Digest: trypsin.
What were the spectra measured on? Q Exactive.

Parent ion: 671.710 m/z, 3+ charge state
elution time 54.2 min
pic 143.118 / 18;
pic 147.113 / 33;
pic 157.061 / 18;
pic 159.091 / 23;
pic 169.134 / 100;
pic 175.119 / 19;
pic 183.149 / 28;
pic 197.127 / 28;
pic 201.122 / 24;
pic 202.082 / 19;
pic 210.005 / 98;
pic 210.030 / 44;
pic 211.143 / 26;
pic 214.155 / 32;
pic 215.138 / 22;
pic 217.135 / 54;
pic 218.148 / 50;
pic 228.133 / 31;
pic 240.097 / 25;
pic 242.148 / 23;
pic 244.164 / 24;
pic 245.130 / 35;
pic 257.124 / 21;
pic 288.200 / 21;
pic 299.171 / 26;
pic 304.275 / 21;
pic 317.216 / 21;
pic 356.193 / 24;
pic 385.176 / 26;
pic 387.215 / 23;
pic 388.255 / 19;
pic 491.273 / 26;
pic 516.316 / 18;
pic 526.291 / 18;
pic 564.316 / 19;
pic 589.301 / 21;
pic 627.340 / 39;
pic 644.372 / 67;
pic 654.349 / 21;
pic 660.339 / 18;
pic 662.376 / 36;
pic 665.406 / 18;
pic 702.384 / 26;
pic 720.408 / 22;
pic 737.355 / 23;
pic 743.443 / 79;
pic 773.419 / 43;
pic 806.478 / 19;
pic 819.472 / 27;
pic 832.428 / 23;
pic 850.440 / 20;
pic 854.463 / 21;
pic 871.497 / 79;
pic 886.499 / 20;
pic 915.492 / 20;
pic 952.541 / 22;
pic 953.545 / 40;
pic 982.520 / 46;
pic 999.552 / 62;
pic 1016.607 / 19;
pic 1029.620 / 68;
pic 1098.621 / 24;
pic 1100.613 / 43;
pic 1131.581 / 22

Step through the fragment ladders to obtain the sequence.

The neutral mass calculated from the precursor m/z 671.710 and charge 3+ is 2012.108 Da.

For the y series, read from the C-terminus and start from water plus a proton (19.018):
y1 147.113: +128.095 = K
y2 218.148: +71.035 = A
y3 317.216: +99.068 = V
y4 388.255: +71.039 = A
y5 516.316: +128.061 = Q
y6 644.372: +128.056 = Q
y7 743.443: +99.071 = V
y8 871.497: +128.054 = Q
y9 999.552: +128.055 = Q
y10 1098.621: +99.069 = V
Difference between MH+ and the last y ion: 914.49 = an unassigned stretch

b ions: N-terminus first, starting mass one proton (1.007):
b2 245.130: +244.123 = perhaps F + P, or L/I + M (order unknown)
b? 589.301: +344.171 = an unassigned stretch
b? 702.384: +113.083 = L/I
b? 773.419: +71.035 = A
b? 915.492: +142.073 = perhaps A + A

Result: <gap 244.123><gap 344.171>LA<gap 142.073>VQQVQQAVAK, incomplete where a mass is shown. L stands for leucine or isoleucine, which have the same mass.

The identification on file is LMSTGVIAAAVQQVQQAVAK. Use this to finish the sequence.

244.123 Da is LM, whose residues add up to 244.125.
344.171 Da is STGV, whose residues add up to 344.170.
142.073 Da is AA, whose residues add up to 142.074.
Calculated mass 2012.109 Da; observed 2012.108 Da.

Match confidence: confident, 99%
Labelled peaks:
| m/z | ion |
|---|---|
| 743.443 | y7 |
| 871.497 | y8 |
| 644.372 | y6 |
| 999.552 | y9 |
| 217.135 | a2 |
| 218.148 | y2 |
| 982.520 | y9-NH3 |
| 773.419 | b8 |
| 627.340 | y6-NH3 |
| 245.130 | b2 |
| 147.113 | y1 |
| 299.171 | int(AVQ) |
| 702.384 | b7 |
| 356.193 | int(VQQ) |
| 1098.621 | y10 |
| 201.122 | y2-NH3 |
| 242.148 | int(AAV) |
| 854.463 | y8-NH3 |
| 589.301 | b6 |
| 317.216 | y3 |
| 915.492 | b10 |
| 388.255 | y4 |
| 516.316 | y5 |